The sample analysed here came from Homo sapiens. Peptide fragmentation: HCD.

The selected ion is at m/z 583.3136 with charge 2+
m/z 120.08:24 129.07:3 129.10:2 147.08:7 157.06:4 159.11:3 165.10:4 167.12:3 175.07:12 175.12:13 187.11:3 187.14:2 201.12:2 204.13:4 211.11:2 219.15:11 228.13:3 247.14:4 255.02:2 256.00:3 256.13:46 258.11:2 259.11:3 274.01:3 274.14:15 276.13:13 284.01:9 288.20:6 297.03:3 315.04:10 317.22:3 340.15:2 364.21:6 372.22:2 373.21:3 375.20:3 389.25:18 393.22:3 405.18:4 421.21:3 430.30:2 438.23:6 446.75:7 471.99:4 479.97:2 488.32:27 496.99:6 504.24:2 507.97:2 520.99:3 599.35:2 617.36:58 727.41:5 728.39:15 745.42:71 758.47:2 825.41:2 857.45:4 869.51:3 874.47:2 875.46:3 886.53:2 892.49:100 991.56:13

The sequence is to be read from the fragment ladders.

A precursor at m/z 583.3136 with charge 2+ means a neutral mass of 1164.613 Da.

In the y series, reading runs from the C-terminus and begins at water plus a proton (19.018):
y1 175.12: +156.10 = R
y2 288.20: +113.08 = L/I
y3 389.25: +101.05 = T
y4 488.32: +99.07 = V
y5 617.36: +129.04 = E
y6 745.42: +128.06 = Q
y7 892.49: +147.07 = F
y8 991.56: +99.07 = V
The whole peptide (MH+) lies 174.06 above the last y ion, matching tentatively S + S

b-ion series, N-terminus onward, starting at 1.007 (a proton):
b2 175.07: +174.06 = tentatively S + S
b3 274.14: +99.07 = V
b4 421.21: +147.07 = F

These singly charged ions give only part of the sequence: [gap 174.06]VFQEVTLR. Read L as L or I.

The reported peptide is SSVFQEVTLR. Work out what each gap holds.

The gap of 174.06 is SS, calculated 174.064.
Peptide mass: 1164.614 Da (calculated).

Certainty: confident, 99%
Interpreted peaks: 120.08 = immonium F, 147.08 = a2, 157.06 = b2-H2O, 159.11 = SV-CO internal, 175.07 = b2, 175.12 = y1, 187.11 = SV internal, 201.12 = VT internal, 219.15 = VF-CO internal, 247.14 = VF internal, 256.13 = b3-H2O, 258.11 = QE internal, 274.14 = b3, 276.13 = FQ internal, 288.20 = y2, 364.21 = y6-H2O++, 372.22 = y3-NH3, 373.21 = y6++, 375.20 = VFQ internal, 389.25 = y3, 393.22 = a4, 405.18 = FQE internal, 421.21 = b4, 438.23 = y7-NH3++, 446.75 = y7++, 488.32 = y4, 504.24 = VFQE internal, 599.35 = y5-H2O, 617.36 = y5, 727.41 = y6-H2O, 728.39 = y6-NH3, 745.42 = y6, 874.47 = y7-H2O, 875.46 = y7-NH3, 892.49 = y7, 991.56 = y8